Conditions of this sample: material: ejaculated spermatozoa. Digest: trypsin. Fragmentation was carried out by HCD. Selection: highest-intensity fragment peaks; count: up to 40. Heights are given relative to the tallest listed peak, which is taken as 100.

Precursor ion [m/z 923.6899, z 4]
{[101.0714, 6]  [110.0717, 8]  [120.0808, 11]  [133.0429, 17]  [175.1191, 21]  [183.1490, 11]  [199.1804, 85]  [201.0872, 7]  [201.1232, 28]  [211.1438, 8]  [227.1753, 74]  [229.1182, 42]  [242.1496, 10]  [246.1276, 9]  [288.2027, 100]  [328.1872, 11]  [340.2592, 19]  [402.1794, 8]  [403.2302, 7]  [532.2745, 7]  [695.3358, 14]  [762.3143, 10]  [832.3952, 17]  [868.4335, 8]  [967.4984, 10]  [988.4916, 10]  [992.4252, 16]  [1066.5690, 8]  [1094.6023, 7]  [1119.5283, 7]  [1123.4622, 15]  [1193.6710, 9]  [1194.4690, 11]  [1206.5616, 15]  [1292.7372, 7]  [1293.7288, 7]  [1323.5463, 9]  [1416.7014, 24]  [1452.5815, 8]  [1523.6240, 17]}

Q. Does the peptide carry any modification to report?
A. Yep: carbamidomethylation on C15 and carbamidomethylation on C25.

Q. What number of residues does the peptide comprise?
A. Residues: 31.

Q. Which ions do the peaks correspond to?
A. 101.0714 (imm Q) | 110.0717 (imm H) | 120.0808 (imm F) | 133.0429 (imm C(cam)) | 175.1191 (y1) | 199.1804 (a2) | 201.0872 (int(AE)) | 201.1232 (int(VT)) | 227.1753 (b2) | 229.1182 (int(DI)) | 242.1496 (int(IQ)) | 288.2027 (y2) | 340.2592 (b3) | 402.1794 (int(C[Carbamidomethyl]IQ)) | 403.2302 (y3) | 532.2745 (y4) | 695.3358 (y5) | 762.3143 (y12²⁺) | 832.3952 (y6) | 992.4252 (y7) | 1094.6023 (b9) | 1123.4622 (y8) | 1193.6710 (b10) | 1292.7372 (b11) | 1323.5463 (y10) | 1452.5815 (y11) | 1523.6240 (y12)

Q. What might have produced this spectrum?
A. LLLLNQFHDVVTGSC[Carbamidomethyl]IQMVAEEAMC[Carbamidomethyl]HYEDIR (confident, 99%)